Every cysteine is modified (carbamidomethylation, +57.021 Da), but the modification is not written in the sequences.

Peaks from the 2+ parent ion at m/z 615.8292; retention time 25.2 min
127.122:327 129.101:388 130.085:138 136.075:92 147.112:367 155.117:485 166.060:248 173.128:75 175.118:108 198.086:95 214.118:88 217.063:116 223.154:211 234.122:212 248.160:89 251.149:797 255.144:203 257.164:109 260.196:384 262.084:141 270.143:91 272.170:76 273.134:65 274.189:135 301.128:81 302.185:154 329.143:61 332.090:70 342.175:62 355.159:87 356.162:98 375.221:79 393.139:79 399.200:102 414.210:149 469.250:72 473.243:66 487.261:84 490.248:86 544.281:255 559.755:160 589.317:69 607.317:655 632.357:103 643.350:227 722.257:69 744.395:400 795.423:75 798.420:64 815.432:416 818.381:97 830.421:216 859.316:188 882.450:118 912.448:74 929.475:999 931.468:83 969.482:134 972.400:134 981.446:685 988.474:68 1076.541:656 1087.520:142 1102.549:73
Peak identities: {"127.122": "a1", "155.117": "b1", "175.118": "y1", "255.144": "y2-NH3", "272.170": "y2", "274.189": "a2", "302.185": "b2", "342.175": "y3-NH3", "399.200": "b3-NH3", "469.250": "b4-H2O", "473.243": "y4", "487.261": "b4", "544.281": "y5", "607.317": "precursor-NH3++", "643.350": "y6", "744.395": "y7", "815.432": "y8", "912.448": "y9-NH3", "929.475": "y9", "1076.541": "y10"}
Peptide call: [Delta:H(2)C(2)]-KFNATVANSPR, probability 90%
Modifications: an acetaldehyde adduct on the N-terminus; Intensity explained: 44%; Bonds covered: 9 of 10; Organism: Flavobacterium johnsoniae

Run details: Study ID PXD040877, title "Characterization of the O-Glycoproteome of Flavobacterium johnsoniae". The specimen is from Flavobacterium johnsoniae UW101. Sample details: strain: UW101; material: soluble fraction; extract: SDS-PAGE gel bands, trypsin digest. The digestion used trypsin. Measurements were performed with Orbitrap Fusion Lumos as the instrument.